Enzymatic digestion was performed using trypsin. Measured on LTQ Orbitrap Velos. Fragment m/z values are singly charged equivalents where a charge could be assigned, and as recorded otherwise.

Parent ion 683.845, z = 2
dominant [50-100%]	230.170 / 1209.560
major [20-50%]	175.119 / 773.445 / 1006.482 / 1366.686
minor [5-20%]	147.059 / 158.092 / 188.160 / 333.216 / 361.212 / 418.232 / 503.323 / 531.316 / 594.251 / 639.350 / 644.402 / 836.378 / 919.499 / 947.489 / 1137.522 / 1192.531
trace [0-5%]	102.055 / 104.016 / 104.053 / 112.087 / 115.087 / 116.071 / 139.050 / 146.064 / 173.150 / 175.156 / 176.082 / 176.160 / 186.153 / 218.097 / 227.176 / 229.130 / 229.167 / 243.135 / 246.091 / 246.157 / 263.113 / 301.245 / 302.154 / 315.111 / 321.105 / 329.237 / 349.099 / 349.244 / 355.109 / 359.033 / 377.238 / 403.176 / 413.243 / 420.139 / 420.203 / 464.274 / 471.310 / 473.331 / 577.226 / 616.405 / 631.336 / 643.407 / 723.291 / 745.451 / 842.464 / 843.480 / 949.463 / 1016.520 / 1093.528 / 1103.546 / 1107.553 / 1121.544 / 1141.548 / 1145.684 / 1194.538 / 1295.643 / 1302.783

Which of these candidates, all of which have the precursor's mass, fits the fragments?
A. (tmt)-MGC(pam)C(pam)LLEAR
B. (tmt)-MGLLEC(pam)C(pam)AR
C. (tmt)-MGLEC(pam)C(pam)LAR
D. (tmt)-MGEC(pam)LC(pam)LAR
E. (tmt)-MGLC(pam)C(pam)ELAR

Candidate B: (tmt)-MGLLEC(pam)C(pam)AR.

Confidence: 0.99
Fragment annotation:
* 102.055 = immonium E
* 104.053 = immonium M
* 112.087 = immonium R-NH3
* 158.092 = y1-NH3
* 175.119 = y1
* 229.130 = y2-NH3
* 230.170 = tag ion
* 246.157 = y2
* 333.216 = a1
* 361.212 = b1
* 403.176 = y3-NH3
* 413.243 = int GLLE
* 418.232 = b2
* 420.139 = int C(pam)C(pam)A
* 420.203 = y3
* 503.323 = a3
* 531.316 = b3
* 577.226 = y4-NH3
* 594.251 = y4
* 616.405 = a4
* 644.402 = b4
* 723.291 = y5
* 745.451 = a5
* 773.445 = b5
* 836.378 = y6
* 919.499 = a6
* 947.489 = b6
* 949.463 = y7
* 1006.482 = y8
* 1121.544 = b7
* 1366.686 = prec